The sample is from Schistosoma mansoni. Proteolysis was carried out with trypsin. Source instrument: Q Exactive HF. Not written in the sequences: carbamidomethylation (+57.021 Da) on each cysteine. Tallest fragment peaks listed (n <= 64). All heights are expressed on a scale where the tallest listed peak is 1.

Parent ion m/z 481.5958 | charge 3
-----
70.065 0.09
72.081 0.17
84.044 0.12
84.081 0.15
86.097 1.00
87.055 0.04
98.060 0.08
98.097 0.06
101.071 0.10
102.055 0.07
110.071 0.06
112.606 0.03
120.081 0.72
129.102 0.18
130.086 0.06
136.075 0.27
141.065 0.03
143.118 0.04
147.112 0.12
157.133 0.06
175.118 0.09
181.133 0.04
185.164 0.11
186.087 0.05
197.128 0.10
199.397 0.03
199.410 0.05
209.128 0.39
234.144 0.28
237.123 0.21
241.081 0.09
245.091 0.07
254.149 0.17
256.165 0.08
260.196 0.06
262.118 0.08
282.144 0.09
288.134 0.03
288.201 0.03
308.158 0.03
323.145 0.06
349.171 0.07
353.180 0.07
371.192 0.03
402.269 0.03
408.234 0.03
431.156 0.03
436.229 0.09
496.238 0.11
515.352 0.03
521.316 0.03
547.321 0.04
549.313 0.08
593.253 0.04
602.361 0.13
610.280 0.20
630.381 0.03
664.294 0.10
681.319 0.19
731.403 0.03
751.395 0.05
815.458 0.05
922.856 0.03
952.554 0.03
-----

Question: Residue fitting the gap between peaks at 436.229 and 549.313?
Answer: The separation is 113.084, consistent with leucine or isoleucine (L/I) at residue mass 113.084.

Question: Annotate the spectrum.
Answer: 86.097 imm L/I | 136.075 imm Y | 602.361 y5 | 84.044 imm E-H2O | 436.229 b4 | 175.118 y1 | 549.313 b5 | 102.055 imm E | 323.145 b3 | 110.071 imm H | 87.055 imm N | 288.201 y2 | 731.403 y6 | 521.316 a5 | 408.234 a4

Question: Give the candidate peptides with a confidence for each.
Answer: HNAILYENSLIR
Confidence in the match: secure

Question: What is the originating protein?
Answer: AP-2 complex subunit alpha (A0A3Q0KHN0), residues 718 to 729.